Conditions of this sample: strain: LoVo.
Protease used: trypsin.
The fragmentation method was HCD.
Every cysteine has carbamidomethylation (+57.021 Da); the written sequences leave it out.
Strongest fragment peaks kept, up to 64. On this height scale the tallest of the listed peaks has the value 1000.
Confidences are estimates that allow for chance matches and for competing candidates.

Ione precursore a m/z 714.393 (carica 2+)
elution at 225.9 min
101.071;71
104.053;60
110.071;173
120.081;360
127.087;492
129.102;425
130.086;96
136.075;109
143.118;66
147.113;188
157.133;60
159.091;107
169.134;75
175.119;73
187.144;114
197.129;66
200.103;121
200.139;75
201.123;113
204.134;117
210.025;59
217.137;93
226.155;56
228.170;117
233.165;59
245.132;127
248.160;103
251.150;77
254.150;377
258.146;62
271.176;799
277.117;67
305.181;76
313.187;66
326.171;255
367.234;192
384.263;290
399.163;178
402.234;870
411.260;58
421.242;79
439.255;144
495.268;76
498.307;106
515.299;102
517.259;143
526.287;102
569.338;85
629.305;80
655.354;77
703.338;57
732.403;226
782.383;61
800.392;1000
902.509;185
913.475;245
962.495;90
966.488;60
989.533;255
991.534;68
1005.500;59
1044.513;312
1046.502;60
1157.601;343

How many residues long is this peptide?
Residue count: 12.

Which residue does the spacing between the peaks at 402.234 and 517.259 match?
The spacing of 115.025 matches aspartate (D), whose residue mass is 115.027.

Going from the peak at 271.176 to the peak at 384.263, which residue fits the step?
The match is leucine or isoleucine (L/I): gap 113.087, residue mass 113.084.

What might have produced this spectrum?
(+43.01)-VKIMLPWDPTGK [secure, 99%]

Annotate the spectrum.
104.053 imm M, 129.102 y1-H2O, 130.086 y1-NH3, 147.113 y1, 159.091 imm W, 204.134 y2, 217.137 int(IM-CO), 245.132 int(IM), 254.150 b2-NH3, 271.176 b2, 305.181 y3, 367.234 b3-NH3, 384.263 b3, 399.163 int(PWD), 402.234 y4, 515.299 b4, 517.259 y5, 703.338 y6, 782.383 y7-H2O, 800.392 y7, 913.475 y8, 1044.513 y9, 1157.601 y10

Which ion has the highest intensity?
m/z 800.392, ion y7, the last 7 residues (PWDPTGK), charge 1+.

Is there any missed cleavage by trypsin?
Yes; the enzyme missed 1, after K2.

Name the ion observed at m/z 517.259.
Ion: y5. m/z: 517.259. Corresponds to the last 5 residues (DPTGK), charge 1+.